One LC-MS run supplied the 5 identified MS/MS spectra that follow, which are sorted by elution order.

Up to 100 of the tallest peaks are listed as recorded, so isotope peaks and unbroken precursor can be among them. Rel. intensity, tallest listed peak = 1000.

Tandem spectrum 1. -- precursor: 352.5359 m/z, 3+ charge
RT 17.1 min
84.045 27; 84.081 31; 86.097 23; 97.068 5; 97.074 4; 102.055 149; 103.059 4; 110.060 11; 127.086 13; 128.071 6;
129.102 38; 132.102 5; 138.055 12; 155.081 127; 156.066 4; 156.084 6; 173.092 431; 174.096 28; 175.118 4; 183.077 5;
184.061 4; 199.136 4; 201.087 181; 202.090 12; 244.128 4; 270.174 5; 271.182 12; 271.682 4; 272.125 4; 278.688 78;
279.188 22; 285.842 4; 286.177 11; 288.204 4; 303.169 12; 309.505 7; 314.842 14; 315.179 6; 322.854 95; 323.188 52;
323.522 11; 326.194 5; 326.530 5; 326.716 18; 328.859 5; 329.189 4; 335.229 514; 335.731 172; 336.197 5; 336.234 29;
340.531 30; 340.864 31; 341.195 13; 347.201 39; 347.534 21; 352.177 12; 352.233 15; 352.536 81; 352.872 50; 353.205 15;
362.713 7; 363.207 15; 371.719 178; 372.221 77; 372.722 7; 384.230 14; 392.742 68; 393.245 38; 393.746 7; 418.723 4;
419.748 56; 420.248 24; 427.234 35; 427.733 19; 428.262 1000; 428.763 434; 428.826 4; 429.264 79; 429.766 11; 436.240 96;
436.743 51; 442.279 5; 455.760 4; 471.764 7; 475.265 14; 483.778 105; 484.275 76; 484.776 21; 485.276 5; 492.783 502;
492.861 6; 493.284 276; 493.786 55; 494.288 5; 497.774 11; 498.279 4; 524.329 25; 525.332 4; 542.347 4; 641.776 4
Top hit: AEADKPRRL [firm]
Molecular formula: C44H78N16O14
Calculated mass: 1054.5883 Da
Mass error: -2.3 ppm
Matched intensity: 78%
Annotation: 428.262 y7 2+, 335.229 y5 2+, 492.783 y8 2+, 428.763 y7 2+ iso1, 173.092 a2, 493.284 y8 2+ iso1, 201.087 b2, 335.731 y5 2+ iso1, 102.055 immonium E, 483.778 y8-H2O 2+, 352.536 precursor 3+, 429.264 y7 2+ iso2, 484.275 y8-H2O 2+ iso1, 392.742 y6 2+, 419.748 y7-NH3 2+, 493.786 y8 2+ iso2, 352.872 precursor 3+ iso1, 393.245 y6 2+ iso1, 84.081 immonium K-NH3, 336.234 y5 2+ iso2, 174.096 a2 iso1, 84.045 immonium E-H2O, 524.329 y4-NH3, 420.248 y7-NH3 2+ iso1, 86.097 immonium L/I, 484.776 y8-H2O 2+ iso2, 326.716 y5-NH3 2+, 353.205 precursor 3+ iso2, 384.230 y6-NH3 2+, 202.090 b2 iso1, 271.182 y4 2+, 429.766 y7 2+ iso3, 393.746 y6 2+ iso2, 485.276 y8-H2O 2+ iso3, 494.288 y8 2+ iso3, 132.102 y1, 183.077 b2-H2O, 328.859 y8 3+, 103.059 immonium E iso1, 272.125 b3, 285.842 y7 3+, 525.332 y4-NH3 iso1, 271.682 y4 2+ iso1, 244.128 a3, 288.204 y2

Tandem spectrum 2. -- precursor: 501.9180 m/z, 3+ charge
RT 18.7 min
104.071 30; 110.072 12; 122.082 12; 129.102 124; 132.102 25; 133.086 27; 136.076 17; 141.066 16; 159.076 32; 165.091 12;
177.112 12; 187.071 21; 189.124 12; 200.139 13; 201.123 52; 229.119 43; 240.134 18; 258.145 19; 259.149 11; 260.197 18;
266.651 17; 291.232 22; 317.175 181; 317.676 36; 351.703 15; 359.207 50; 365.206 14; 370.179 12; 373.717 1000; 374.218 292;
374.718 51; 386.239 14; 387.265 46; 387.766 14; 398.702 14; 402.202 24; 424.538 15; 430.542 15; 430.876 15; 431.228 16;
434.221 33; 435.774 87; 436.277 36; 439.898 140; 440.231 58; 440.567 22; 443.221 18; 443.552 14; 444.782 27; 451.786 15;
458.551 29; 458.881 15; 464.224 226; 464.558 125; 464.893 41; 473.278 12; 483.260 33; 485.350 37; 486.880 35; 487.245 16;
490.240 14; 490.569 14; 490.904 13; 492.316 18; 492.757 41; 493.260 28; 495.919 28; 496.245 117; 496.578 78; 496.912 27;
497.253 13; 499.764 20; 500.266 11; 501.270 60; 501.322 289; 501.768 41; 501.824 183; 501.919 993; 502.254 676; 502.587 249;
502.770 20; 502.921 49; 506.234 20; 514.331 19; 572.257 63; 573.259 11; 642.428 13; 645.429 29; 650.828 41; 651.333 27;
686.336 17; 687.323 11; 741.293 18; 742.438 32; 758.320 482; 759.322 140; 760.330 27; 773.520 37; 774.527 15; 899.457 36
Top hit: GEYRHDSRRNTL [good]
Molecular formula: C61H98N24O21
Calculated mass: 1502.7338 Da
Mass error: -1.1 ppm
Matched intensity: 64%
Annotation: 373.717 y6 2+, 501.919 precursor 3+, 502.254 precursor 3+ iso1, 758.320 b6, 374.218 y6 2+ iso1, 502.587 precursor 3+ iso2, 759.322 b6 iso1, 439.898 y10 3+, 496.245 precursor-NH3 3+, 496.578 precursor-NH3 3+ iso1, 572.257 int. YRHD, 440.231 y10 3+ iso1, 374.718 y6 2+ iso2, 502.921 precursor 3+ iso3, 650.828 y10-NH3 2+, 159.076 a2, 495.919 precursor-H2O 3+, 496.912 precursor-NH3 3+ iso2, 760.330 b6 iso2, 651.333 y10-NH3 2+ iso1, 132.102 y1, 440.567 y10 3+ iso2, 187.071 b2, 499.764 y8 2+, 506.234 b4, 741.293 b6-NH3, 136.076 immonium Y, 431.228 y7 2+, 365.206 y6-NH3 2+, 110.072 immonium H, 500.266 y8 2+ iso1, 573.259 int. YRHD iso1

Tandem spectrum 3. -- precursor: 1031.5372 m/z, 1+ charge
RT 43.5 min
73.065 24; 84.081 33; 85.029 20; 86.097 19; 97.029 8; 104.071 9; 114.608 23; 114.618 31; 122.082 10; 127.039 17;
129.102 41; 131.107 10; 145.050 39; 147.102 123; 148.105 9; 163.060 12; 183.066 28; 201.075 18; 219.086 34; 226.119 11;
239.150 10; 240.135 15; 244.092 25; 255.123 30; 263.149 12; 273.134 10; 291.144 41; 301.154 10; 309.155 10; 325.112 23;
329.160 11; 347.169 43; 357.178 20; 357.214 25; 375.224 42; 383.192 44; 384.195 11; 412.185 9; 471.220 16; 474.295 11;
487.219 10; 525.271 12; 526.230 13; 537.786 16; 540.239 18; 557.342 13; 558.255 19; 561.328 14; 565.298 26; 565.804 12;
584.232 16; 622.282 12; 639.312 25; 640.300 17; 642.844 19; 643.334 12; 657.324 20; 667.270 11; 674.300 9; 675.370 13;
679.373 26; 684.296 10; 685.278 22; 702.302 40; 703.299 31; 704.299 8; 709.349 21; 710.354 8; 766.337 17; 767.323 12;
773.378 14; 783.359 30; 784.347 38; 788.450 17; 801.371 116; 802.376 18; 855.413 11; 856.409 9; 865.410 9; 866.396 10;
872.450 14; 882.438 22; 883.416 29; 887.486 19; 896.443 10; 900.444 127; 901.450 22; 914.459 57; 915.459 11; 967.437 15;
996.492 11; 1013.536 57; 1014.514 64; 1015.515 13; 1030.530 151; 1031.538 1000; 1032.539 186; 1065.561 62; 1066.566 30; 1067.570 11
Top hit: NELNSVKEV [firm]
Molecular formula: C43H74N12O17
Calculated mass: 1030.5295 Da
Mass error: +0.4 ppm
Matched intensity: 48%
Annotation: 1031.538 precursor, 1032.539 precursor iso1, 1014.514 precursor-NH3, 1013.536 precursor-H2O, 914.459 b8, 375.224 y3, 84.081 immonium K-NH3, 639.312 b6-H2O, 357.214 y3-H2O, 244.092 b2, 657.324 b6, 357.178 b3, 86.097 immonium L/I, 558.255 b5, 540.239 b5-H2O, 788.450 y7, 640.300 b6-NH3, 471.220 b4, 561.328 y5, 675.370 y6, 1015.515 precursor-NH3 iso1, 474.295 y4, 915.459 b8 iso1, 896.443 b8-H2O, 301.154 int. NSV

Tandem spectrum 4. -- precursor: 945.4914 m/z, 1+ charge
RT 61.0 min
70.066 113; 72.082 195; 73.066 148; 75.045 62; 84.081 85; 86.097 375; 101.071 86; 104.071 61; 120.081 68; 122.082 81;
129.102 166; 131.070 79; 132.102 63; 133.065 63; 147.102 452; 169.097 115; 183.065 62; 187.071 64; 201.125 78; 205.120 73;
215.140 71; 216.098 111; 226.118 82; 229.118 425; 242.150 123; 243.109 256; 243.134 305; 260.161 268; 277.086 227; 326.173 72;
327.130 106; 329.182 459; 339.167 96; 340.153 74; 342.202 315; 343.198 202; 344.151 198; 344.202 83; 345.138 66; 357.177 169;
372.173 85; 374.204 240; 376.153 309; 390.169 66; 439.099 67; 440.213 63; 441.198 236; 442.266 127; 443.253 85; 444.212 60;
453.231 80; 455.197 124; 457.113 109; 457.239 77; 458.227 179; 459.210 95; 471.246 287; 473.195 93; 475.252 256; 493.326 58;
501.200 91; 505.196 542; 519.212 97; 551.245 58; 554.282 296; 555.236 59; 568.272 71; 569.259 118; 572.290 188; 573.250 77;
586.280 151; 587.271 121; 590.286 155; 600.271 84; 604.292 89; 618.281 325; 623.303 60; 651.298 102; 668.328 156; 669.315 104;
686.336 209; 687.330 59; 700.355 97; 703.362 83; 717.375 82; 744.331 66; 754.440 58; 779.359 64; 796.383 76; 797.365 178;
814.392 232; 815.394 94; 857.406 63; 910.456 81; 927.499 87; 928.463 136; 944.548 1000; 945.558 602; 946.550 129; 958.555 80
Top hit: VEIETNQL [firm]
Molecular formula: C40H68N10O16
Calculated mass: 944.4815 Da
Mass error: +2.8 ppm
Matched intensity: 36%
Annotation: 229.118 b2, 86.097 immonium L/I, 342.202 b3, 554.282 b5-H2O, 471.246 b4, 260.161 y2, 475.252 y4, 374.204 y3, 814.392 b7, 686.336 b6, 72.082 immonium V, 572.290 b5, 458.227 y4-NH3, 797.365 b7-NH3, 668.328 b6-H2O, 586.280 y5-H2O, 928.463 precursor-NH3, 242.150 y2-H2O, 587.271 y5-NH3, 327.130 int. ETN-H2O, 669.315 b6-NH3, 700.355 y6-NH3, 815.394 b7 iso1, 604.292 y5, 101.071 immonium Q, 443.253 a4, 717.375 y6, 453.231 b4-H2O, 201.125 a2, 457.239 y4-H2O, 796.383 b7-H2O, 345.138 int. ETN, 132.102 y1

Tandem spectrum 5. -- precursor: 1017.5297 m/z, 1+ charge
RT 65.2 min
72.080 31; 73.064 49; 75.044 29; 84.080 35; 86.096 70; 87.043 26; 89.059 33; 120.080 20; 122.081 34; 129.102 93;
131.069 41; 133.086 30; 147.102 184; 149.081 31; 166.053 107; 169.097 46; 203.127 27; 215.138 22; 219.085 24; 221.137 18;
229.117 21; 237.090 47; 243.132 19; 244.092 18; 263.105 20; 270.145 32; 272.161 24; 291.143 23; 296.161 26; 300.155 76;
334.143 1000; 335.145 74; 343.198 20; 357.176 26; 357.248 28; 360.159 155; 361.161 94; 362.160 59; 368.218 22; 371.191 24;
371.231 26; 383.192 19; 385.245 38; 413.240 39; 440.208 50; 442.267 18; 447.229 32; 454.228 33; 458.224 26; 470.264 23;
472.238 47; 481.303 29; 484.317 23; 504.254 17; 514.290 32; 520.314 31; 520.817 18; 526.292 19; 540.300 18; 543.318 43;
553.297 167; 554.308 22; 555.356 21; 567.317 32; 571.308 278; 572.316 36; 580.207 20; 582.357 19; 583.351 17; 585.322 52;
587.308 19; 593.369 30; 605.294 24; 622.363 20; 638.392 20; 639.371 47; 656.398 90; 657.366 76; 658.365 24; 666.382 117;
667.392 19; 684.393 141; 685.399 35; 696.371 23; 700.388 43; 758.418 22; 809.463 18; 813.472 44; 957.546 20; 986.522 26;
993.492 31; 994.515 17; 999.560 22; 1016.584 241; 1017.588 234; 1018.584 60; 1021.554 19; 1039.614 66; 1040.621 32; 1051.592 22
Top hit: AEVLTGIPAM(ox) [firm]
Molecular formula: C44H76N10O15S
Calculated mass: 1016.5212 Da
Mass error: +1.2 ppm
Matched intensity: 47%
Annotation: 334.143 y3, 571.308 b6, 553.297 b6-H2O, 684.393 b7, 666.382 b7-H2O, 166.053 y1, 656.398 a7, 300.155 b3, 335.145 y3 iso1, 86.096 immonium L/I, 237.090 y2, 169.097 int. PA, 413.240 b4, 385.245 a4, 572.316 b6 iso1, 685.399 b7 iso1, 270.145 y3-CH4SO, 447.229 y4, 514.290 b5, 72.080 immonium V, 371.231 int. VLTG, 605.294 y6, 272.161 a3, 215.138 int. LT, 229.117 int. EV, 667.392 b7-H2O iso1, 504.254 y5

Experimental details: This one is from Homo sapiens. Recorded for this sample: strain: HMy2.C1R transfected with HLA-B*40:02; material: B lymphoblastoid cells; extract: HLA class I-bound peptides (W6/32 immunoaffinity, acid elution). The peptides were analyzed without enzymatic digestion. Measured on Q Exactive (HCD).